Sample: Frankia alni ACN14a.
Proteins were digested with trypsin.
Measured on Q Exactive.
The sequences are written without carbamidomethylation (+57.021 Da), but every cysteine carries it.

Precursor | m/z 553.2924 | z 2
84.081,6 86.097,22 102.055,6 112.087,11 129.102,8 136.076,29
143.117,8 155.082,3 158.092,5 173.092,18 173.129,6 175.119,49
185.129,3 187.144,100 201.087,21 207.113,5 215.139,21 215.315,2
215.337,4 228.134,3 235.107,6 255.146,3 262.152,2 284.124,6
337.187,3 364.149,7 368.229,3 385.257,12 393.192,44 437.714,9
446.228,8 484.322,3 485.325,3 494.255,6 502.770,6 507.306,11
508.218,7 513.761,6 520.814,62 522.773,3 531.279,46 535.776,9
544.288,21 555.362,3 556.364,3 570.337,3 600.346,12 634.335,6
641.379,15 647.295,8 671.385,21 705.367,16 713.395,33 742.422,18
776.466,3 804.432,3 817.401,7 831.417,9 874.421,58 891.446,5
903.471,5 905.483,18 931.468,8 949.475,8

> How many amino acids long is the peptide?
The peptide is 10 residues long.

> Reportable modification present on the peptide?
No, none.

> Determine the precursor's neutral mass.
The expression (m/z − 1.00728) × 2 evaluates to 1104.570 Da.

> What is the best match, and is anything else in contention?
TLGGIRDMSR
Probability: 0.99
Other contenders: n/a

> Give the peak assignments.
86.097 (imm(L/I)), 112.087 (imm(R-NH3)), 158.092 (y1-NH3), 175.119 (y1), 187.144 (a2), 215.139 (b2), 228.134 (LGG internal), 262.152 (y2), 393.192 (y3), 437.714 (y8-NH3^2+), 446.228 (y8^2+), 494.255 (y9-NH3^2+), 502.770 (y9^2+), 508.218 (y4), 544.288 (precursor-H2O^2+), 647.295 (y5-NH3), 713.395 (b7), 817.401 (y7-NH3), 874.421 (y8-NH3), 891.446 (y8), 903.471 (a9), 931.468 (b9)
Probable second peptide in the scan: AEYAASQPLR, charge 2, m/z 553.29; its peaks: 201.087 (b2), 364.149 (b3), 385.257 (y3), 600.346 (y5), 671.385 (y6), 742.422 (y7), 905.483 (y8)